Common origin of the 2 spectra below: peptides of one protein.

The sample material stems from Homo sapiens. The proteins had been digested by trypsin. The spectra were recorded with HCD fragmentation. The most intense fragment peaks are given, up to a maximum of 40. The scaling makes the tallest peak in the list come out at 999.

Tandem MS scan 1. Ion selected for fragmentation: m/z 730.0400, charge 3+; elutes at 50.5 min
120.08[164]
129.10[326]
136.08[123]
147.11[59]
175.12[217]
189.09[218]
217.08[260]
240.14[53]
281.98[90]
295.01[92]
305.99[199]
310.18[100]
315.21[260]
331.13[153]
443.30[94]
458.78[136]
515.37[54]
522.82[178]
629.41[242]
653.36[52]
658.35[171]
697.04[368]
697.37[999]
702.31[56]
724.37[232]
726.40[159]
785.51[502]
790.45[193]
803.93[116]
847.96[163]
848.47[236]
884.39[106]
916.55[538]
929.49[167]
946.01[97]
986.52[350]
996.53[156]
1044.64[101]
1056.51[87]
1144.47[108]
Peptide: SENYDKFMEKMGVNIVKR (prob. 99%)
Peak assignments:
  916.55 y8
  785.51 y7
  986.52 y16++
  217.08 b2
  315.21 y5++
  629.41 y5
  848.47 y14++ isotope
  724.37 prec-NH3+++
  189.09 a2
  175.12 y1
  790.45 y13++
  522.82 y9++
  929.49 y15++
  120.08 immonium F
  847.96 y14++
  726.40 y12++
  331.13 b3
  458.78 y8++
  136.08 immonium Y
  1144.47 b9
  884.39 b7
  1044.64 y9
  702.31 b11++
  515.37 y4

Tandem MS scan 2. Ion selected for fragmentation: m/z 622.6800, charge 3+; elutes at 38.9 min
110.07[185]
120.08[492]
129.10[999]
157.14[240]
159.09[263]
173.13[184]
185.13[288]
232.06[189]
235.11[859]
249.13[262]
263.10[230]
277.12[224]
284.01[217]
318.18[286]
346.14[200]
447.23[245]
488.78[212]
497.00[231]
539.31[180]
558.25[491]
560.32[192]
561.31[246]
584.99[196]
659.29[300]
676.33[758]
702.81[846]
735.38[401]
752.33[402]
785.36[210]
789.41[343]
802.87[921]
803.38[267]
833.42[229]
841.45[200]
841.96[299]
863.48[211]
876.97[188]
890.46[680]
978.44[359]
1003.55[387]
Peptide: LAAHDNLKLTITQEGNK (prob. 99%)
Peak assignments:
  129.10 y1-H2O
  676.33 y6
  890.46 y8
  558.25 y5-NH3
  735.38 b7
  1003.55 y9
  789.41 y7
  185.13 b2
  318.18 y3
  561.31 y15+++
  447.23 y4
  157.14 a2
  488.78 b9++
  863.48 b8
  841.45 y15++
  584.99 y16+++
  876.97 y16++
  110.07 immonium H
  539.31 b10++

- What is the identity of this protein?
  Fatty acid-binding protein, intestinal (FABP2, P12104).

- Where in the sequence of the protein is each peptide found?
  SENYDKFMEKMGVNIVKR (12-29), LAAHDNLKLTITQEGNK (31-47).

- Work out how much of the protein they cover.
  27%, that is 35 of 132 residues.